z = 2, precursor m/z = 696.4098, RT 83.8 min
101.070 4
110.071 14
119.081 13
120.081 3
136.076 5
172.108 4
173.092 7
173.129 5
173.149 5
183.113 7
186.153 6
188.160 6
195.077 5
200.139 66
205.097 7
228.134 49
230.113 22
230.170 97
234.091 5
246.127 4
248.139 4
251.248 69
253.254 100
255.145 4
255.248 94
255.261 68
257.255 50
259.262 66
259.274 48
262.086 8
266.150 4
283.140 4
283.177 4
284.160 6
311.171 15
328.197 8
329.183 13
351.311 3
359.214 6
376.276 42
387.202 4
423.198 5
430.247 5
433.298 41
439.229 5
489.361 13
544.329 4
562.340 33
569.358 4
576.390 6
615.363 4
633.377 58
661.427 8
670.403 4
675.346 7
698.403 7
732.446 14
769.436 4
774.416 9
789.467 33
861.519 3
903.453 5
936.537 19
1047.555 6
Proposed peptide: (tmt)-EATSGVELK(tmt)
Reliability: probable, 90%
Modified residues: a TMT 6/10/11-plex tag on the N-terminus and a TMT 6/10/11-plex tag on K9
Molecular formula: C55[13C]8H108N12[15N]2O20
Precursor error: -1.6 ppm
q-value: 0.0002
Protein: Huntingtin interacting protein 1 (MGAL_10B016943, A0A8B6DSU3)
Precursor neutral mass: 1390.805 Da
Peak identities:
101.070 4 ?
110.071 14 ?
119.081 13 ?
120.081 3 ?
136.076 5 ?
172.108 4 ?
173.092 7 ?
173.129 5 ?
173.149 5 ?
183.113 7 ?
186.153 6 ?
188.160 6 ?
195.077 5 ?
200.139 66 ?
205.097 7 ?
228.134 49 ?
230.113 22 ?
230.170 97 cleaved tag
234.091 5 ?
246.127 4 ?
248.139 4 ?
251.248 69 ?
253.254 100 ?
255.145 4 ?
255.248 94 ?
255.261 68 ?
257.255 50 ?
259.262 66 ?
259.274 48 ?
262.086 8 ?
266.150 4 ?
283.140 4 ?
283.177 4 ?
284.160 6 ?
311.171 15 ?
328.197 8 ?
329.183 13 ?
351.311 3 ?
359.214 6 b1
376.276 42 y1
387.202 4 ?
423.198 5 ?
430.247 5 b2
433.298 41 ?
439.229 5 ?
489.361 13 y2
544.329 4 ?
562.340 33 ?
569.358 4 ?
576.390 6 ?
615.363 4 ?
633.377 58 ?
661.427 8 ?
670.403 4 ?
675.346 7 b5
698.403 7 ?
732.446 14 ?
769.436 4 ?
774.416 9 b6
789.467 33 ?
861.519 3 y6
903.453 5 b7
936.537 19 ?
1047.555 6 ?

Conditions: Species: Mytilus galloprovincialis. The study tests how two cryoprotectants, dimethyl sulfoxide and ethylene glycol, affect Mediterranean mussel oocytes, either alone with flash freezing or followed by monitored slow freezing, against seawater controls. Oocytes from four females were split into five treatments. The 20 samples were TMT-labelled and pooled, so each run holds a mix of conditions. Sample details: material: oocytes; multiplexed conditions: seawater control, DMSO 1.5 M, ethylene glycol 1.5 M, each cryoprotectant with flash freezing or monitored slow freezing; fraction: 3. The peptides result from digestion with trypsin. Measured on LTQ Orbitrap Elite.